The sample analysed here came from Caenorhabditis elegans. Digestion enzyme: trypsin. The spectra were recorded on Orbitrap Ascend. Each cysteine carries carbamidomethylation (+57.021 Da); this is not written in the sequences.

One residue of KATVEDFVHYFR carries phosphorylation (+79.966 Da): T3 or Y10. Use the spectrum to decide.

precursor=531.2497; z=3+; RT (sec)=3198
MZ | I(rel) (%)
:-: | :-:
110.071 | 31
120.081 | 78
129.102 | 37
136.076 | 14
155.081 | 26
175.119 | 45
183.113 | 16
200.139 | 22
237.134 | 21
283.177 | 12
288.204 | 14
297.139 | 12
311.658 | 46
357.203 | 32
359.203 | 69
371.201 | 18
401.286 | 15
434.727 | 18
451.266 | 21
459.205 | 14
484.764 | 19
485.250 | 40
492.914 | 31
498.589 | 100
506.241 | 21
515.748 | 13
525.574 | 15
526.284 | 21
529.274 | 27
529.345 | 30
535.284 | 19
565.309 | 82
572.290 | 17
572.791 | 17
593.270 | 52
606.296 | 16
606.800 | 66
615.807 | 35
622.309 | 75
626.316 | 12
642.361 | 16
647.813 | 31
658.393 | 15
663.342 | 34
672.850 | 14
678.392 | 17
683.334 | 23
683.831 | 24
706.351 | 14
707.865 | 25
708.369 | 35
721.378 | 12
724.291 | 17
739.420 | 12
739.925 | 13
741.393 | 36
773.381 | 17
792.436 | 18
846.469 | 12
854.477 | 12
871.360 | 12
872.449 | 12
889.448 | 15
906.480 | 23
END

The signal assigned to y4(2+) at 311.658, y3 at 485.250 and y4 at 622.309 is compatible with T3 and not with Y10. Modification site T3, peptide KAT[Phospho]VEDFVHYFR.

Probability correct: 0.98
Assigned peaks: [(498.589, "p-98(3+)"), (120.081, "imm. F"), (622.309, "y4"), (311.658, "y4(2+)"), (175.119, "y1"), (485.250, "y3"), (110.071, "imm. H"), (647.813, "y10-98(2+)"), (683.831, "y11-98(2+) M+1"), (683.334, "y11-98(2+)"), (200.139, "b2"), (434.727, "y6(2+)"), (724.291, "b6"), (773.381, "b7-98"), (183.113, "b2-17"), (606.296, "y9(2+)"), (525.574, "p-17(3+)"), (136.076, "imm. Y"), (872.449, "b8-98"), (721.378, "y5"), (871.360, "b7"), (626.316, "b6-98"), (283.177, "b3-98")]